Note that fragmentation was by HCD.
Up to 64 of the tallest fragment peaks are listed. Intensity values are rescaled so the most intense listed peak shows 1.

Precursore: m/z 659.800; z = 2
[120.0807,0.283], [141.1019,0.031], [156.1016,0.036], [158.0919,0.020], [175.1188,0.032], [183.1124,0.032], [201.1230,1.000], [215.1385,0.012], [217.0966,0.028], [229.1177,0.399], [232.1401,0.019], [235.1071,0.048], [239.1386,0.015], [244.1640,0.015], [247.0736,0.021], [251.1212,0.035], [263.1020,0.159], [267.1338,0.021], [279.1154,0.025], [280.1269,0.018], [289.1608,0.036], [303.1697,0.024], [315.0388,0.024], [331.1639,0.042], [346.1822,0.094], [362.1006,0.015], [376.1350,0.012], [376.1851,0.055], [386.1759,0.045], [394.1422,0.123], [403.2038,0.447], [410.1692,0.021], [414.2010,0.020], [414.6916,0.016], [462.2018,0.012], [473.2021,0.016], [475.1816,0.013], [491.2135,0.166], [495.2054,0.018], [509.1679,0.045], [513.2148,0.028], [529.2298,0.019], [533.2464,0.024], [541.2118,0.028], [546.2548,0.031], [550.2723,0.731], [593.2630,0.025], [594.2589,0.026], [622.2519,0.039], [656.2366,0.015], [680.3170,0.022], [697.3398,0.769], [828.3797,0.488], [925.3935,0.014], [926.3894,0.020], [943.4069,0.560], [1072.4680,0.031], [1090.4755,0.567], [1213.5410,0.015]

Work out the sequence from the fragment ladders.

The precursor m/z of 659.800 at charge 2+ translates to a neutral mass of 1317.585 Da.

y ladder as read from the C-terminus, with water plus a proton (19.018) as the base:
y1 175.1188: +156.1010 = R
y2 232.1401: +57.0213 = G
y3 289.1608: +57.0207 = G
y4 346.1822: +57.0214 = G
y5 403.2038: +57.0216 = G
y6 550.2723: +147.0685 = F
y7 697.3398: +147.0675 = F
y8 828.3797: +131.0399 = M
y9 943.4069: +115.0272 = D
y10 1090.4755: +147.0686 = F
Mass difference, last y ion to MH+: 228.12 = a gap that could be D + L/I, or E + V

b ions: N-terminus first, starting mass one proton (1.007):
b2 229.1177: +228.1104 = a gap that could be D + L/I, or E + V, or M + P
b3 376.1851: +147.0674 = F
b4 491.2135: +115.0284 = D
b5 622.2519: +131.0384 = M

Partial sequence: [gap 228.1104]FDMFFGGGGR.

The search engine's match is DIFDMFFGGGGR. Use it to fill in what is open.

DI accounts for the 228.1104 gap (calc. 228.111).
Total: 1317.581 Da calculated, 1317.585 Da from the precursor.

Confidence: 0.99
Marked peaks: F immonium (120.08), y1-NH3 (158.09), y1 (175.12), a2 (201.12), b2 (229.12), y2 (232.14), internal FD-CO (235.11), internal DM (247.07), internal MF-CO (251.12), internal FD (263.10), internal MF (279.12), y3 (289.16), y4 (346.18), b3 (376.19), y5-NH3 (386.18), internal FDM (394.14), y5 (403.20), y8^2+ (414.69), b4-H2O (473.20), b4 (491.21), y6-NH3 (533.25), internal FDMF (541.21), y6 (550.27), a5 (594.26), b5 (622.25), y7-NH3 (680.32), y7 (697.34), y8 (828.38), y9-H2O (925.39), y9 (943.41), y10-H2O (1072.47), y10 (1090.48)